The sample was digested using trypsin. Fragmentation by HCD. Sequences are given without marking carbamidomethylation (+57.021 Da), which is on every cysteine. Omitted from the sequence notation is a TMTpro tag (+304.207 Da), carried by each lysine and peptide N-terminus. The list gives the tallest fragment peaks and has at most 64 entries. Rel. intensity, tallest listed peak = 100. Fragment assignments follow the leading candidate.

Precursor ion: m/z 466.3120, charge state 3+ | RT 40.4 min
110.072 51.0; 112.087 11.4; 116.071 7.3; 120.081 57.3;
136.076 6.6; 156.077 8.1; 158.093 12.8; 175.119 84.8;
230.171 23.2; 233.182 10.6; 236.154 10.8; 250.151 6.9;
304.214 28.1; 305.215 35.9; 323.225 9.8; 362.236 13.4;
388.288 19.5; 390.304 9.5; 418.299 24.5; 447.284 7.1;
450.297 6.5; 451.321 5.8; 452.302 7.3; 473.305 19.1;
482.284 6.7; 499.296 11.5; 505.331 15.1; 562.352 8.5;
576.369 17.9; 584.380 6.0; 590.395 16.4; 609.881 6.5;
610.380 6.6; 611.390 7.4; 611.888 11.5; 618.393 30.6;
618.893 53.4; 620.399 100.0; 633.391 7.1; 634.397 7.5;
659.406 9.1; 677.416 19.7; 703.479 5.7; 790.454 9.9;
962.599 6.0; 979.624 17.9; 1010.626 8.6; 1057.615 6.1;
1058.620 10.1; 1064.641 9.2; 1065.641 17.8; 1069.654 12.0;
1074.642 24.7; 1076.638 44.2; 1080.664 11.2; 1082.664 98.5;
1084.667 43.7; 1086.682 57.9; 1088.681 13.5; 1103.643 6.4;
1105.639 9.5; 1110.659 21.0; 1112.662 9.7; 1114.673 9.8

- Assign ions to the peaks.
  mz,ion
112.087,immonium R-NH3
158.093,y1-NH3
175.119,y1
304.214,y2++
305.215,cleaved tag
390.304,a1
418.299,b1
505.331,b2
576.369,b3
590.395,y2-NH3
659.406,b4-H2O
677.416,b4
703.479,y3-NH3
962.599,y6-NH3
979.624,y6

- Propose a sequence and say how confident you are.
  ISATLKR
Probability: 0.98
Other contenders: n/a

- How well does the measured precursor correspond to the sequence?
  Theoretical m/z = 466.3092, thus error = +5.9 ppm.